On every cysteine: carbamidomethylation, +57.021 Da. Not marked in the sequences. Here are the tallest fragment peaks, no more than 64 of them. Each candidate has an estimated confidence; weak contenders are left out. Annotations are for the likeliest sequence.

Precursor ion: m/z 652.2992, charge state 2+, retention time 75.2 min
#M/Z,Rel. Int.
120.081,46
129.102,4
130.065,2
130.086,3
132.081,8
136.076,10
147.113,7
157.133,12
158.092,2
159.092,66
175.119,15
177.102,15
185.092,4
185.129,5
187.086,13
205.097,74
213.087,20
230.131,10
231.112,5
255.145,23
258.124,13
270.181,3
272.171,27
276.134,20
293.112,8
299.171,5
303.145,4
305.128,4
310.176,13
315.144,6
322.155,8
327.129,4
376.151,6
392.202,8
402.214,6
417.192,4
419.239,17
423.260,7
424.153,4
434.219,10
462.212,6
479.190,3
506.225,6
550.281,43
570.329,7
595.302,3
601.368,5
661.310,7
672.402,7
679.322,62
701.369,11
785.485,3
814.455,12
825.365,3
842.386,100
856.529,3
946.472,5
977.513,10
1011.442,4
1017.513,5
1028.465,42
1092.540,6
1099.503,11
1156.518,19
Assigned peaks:
120.081,immonium F
136.076,immonium Y
158.092,y1-NH3
159.092,immonium W
175.119,y1
177.102,a2
187.086,b2-H2O
205.097,b2
255.145,y2-NH3
258.124,b3-H2O
272.171,y2
276.134,b3
293.112,internal YE
315.144,internal GAW
402.214,y3-NH3
419.239,y3
424.153,internal YEM
434.219,a4
462.212,b4
479.190,internal WYE
506.225,y7-NH3++
550.281,y4
661.310,y5-H2O
679.322,y5
825.365,y6-NH3
842.386,y6
1011.442,y7-NH3
1028.465,y7
1099.503,y8
1156.518,y9
Candidates, best first:
  FGAWYEMFPR	firm
Elemental formula: C64H82N14O14S
Error: -1.3 ppm
Bonds covered: 9 of 9
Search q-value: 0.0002
Protein: Alpha-1,4-glucan:maltose-1-phosphate maltosyltransferase (glgE, P9WQ17)
Position in protein: 231-240
Taxon: Mycobacterium tuberculosis
Stretches of unproven order: none
Another precursor seems to contribute: GGPDYLMFLYK [z=2] - y1 147.113, y2 310.176, b4 327.129, y3 423.260, y4 570.329, y5 701.369, y6 814.455, y7 977.513, y8 1092.540

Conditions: This one is from Mycobacterium tuberculosis TBR27. Conditions of this sample: material: inner membrane domain fraction; medium: Middlebrook 7H9 with OADC. Proteins were digested with trypsin. The mass spectrometer was Q Exactive.